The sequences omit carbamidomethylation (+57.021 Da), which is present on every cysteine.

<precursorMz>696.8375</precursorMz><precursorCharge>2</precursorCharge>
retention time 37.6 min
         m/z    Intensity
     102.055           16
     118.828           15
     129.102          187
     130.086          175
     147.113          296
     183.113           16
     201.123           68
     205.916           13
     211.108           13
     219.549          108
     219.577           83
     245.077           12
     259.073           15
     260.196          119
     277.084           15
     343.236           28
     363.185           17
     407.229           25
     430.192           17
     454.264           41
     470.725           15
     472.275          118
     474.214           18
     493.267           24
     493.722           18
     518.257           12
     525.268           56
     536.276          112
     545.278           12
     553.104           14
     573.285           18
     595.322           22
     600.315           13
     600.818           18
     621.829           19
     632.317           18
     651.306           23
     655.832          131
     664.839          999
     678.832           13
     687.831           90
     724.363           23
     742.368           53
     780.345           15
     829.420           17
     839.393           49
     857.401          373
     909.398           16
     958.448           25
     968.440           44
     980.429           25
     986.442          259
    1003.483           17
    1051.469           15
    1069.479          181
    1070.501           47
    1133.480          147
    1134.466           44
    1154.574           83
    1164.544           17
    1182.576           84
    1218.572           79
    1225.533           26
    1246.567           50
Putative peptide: EVDRLEDEM[+15.9949]IK
Chance of being right: 0.99
Modifications: oxidation on M9 | Formula: C57H97N15O23S | Mass error: +0.1 ppm | Order not fixed by the main ion series: R4-L5
Fragment assignments:
a1: 102.055
y1-H2O: 129.102
y1-NH3: 130.086
y1: 147.113
a2: 201.123
b2-H2O: 211.108
internal ED: 245.077
internal EM[+15.9949]-H2O: 259.073
y2: 260.196
internal EM[+15.9949]: 277.084
y3-CH4SO: 343.236
y3: 407.229
y4-CH4SO: 472.275
y8-CH4SO++: 493.267
b8++: 493.722
y4-H2O: 518.257
y8++: 525.268
y4: 536.276
b5-H2O: 595.322
y10-CH4SO++: 600.315
y10-CH4SO++ isotope: 600.818
y10++: 632.317
y5: 651.306
prec-CH4SO++: 664.839
prec-H2O++: 687.831
b6-H2O: 724.363
b6: 742.368
y6: 780.345
b7-H2O: 839.393
b7: 857.401
a8: 958.448
b8-H2O: 968.440
b8: 986.442
b9-CH4SO: 1069.479
b9: 1133.480
y9: 1164.544
a10: 1218.572
b10: 1246.567

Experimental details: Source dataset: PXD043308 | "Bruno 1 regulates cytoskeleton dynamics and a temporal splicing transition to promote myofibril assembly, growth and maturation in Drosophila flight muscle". Species of origin: Drosophila melanogaster. Sample conditions: material: flight muscle. Peptides were generated by digestion with trypsin. Instrument: Q Exactive HF (fragmentation by HCD).